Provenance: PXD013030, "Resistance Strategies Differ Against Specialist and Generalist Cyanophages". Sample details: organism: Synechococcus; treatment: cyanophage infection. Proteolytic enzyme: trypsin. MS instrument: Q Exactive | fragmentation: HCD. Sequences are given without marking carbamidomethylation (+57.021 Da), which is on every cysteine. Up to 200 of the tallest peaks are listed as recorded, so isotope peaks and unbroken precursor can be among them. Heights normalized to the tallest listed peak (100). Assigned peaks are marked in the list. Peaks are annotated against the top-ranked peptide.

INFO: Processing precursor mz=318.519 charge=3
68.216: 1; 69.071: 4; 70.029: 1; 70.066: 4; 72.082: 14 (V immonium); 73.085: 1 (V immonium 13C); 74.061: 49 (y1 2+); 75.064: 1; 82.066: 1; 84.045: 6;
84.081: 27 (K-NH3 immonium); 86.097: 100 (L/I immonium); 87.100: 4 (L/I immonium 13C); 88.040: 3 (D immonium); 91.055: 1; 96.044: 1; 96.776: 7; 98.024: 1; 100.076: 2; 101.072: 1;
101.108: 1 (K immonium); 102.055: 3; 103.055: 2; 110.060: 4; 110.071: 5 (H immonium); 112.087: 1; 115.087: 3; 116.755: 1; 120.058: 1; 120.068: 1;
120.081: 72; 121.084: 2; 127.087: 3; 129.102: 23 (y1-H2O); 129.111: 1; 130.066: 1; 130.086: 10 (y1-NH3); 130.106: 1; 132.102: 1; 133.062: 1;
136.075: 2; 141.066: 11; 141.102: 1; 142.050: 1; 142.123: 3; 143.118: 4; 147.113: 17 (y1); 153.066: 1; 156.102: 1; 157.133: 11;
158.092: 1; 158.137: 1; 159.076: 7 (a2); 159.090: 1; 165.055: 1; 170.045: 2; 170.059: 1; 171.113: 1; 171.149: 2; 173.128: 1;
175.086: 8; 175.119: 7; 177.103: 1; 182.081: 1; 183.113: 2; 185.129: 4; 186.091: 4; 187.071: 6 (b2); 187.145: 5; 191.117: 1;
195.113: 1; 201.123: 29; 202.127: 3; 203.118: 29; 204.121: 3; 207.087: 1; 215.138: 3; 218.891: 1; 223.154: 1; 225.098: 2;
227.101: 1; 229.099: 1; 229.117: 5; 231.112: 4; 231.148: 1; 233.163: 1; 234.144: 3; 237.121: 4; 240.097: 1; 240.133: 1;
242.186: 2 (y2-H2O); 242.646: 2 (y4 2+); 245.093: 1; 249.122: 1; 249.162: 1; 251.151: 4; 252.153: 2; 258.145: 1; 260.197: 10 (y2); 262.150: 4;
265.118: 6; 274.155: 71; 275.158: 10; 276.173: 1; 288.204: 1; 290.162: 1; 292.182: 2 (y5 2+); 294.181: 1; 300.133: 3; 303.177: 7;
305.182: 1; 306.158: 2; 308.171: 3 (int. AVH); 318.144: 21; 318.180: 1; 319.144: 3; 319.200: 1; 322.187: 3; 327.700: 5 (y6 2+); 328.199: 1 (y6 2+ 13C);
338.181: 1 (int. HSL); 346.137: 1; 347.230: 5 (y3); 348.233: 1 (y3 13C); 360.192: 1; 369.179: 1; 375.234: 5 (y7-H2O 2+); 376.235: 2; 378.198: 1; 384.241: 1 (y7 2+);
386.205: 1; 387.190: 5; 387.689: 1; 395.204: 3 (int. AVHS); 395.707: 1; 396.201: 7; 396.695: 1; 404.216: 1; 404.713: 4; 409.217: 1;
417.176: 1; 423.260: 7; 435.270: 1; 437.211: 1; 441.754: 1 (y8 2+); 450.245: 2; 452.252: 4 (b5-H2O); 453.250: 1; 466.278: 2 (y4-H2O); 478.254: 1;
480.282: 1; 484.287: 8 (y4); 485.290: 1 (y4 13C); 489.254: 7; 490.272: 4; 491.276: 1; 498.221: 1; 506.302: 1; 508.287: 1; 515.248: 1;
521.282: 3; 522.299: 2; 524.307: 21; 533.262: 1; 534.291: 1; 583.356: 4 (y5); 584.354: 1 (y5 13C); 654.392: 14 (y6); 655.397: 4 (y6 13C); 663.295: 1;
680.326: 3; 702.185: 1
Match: ADIAVHSLK (prob. 99%)
Calculated monoisotopic mass: 952.5342 Da
Explained intensity: 40%
Bonds covered: 8 of 8
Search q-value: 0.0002
Observed mass: 952.535 Da